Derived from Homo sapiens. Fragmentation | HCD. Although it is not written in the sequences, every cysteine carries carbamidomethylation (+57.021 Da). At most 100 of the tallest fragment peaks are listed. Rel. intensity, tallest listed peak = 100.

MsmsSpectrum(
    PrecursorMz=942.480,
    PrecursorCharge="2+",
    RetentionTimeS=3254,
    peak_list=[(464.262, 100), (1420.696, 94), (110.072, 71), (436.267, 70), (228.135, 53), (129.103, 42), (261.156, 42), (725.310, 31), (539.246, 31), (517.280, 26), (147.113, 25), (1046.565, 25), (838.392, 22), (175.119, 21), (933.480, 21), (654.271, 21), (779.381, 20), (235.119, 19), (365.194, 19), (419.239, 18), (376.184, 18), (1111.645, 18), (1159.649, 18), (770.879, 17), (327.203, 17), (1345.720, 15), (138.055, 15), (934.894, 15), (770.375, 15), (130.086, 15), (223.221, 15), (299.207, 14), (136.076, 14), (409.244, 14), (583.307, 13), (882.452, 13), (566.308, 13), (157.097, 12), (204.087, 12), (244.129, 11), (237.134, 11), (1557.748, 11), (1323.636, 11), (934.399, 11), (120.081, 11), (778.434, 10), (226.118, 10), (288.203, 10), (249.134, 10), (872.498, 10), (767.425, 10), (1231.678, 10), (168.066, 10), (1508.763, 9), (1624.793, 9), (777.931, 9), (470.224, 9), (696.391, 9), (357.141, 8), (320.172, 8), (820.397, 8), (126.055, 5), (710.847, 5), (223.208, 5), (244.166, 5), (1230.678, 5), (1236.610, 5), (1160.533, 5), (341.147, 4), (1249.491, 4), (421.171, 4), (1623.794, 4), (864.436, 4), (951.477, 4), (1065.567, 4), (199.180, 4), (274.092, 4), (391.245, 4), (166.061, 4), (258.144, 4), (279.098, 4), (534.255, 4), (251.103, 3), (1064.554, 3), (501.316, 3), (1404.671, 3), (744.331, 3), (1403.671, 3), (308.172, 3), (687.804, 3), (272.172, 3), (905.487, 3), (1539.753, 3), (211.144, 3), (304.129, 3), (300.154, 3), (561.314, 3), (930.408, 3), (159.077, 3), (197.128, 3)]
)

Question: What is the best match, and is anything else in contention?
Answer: GVAVHPSGDIIIADYDNK, probability 99%

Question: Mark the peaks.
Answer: 110.072 = H immonium, 129.103 = a2, 130.086 = y1-17, 136.076 = Y immonium, 147.113 = y1, 157.097 = b2, 228.135 = b3, 235.119 = internal-HP, 237.134 = internal-VH, 244.129 = y2-17, 251.103 = internal-DY-28, 261.156 = y2, 279.098 = internal-DY, 299.207 = a4, 300.154 = internal-IAD, 308.172 = internal-AVH, 327.203 = b4, 357.141 = internal-PSGD, 376.184 = y3, 436.267 = a5, 464.262 = b5, 470.224 = internal-PSGDI, 539.246 = y4, 561.314 = b6, 583.307 = internal-PSGDII, 654.271 = y5, 710.847 = y13(2+), 725.310 = y6, 770.375 = y14-18(2+), 770.879 = y14-18(2+) isotope, 779.381 = y14(2+), 820.397 = b9, 838.392 = y7, 864.436 = y16(2+), 905.487 = a10, 933.480 = b10, 951.477 = y8, 1046.565 = b11, 1064.554 = y9, 1159.649 = b12, 1230.678 = b13, 1236.610 = y11, 1323.636 = y12, 1345.720 = b14, 1403.671 = y13-17, 1404.671 = y13-17 isotope, 1420.696 = y13, 1508.763 = b15, 1539.753 = y14-18, 1557.748 = y14, 1623.794 = b16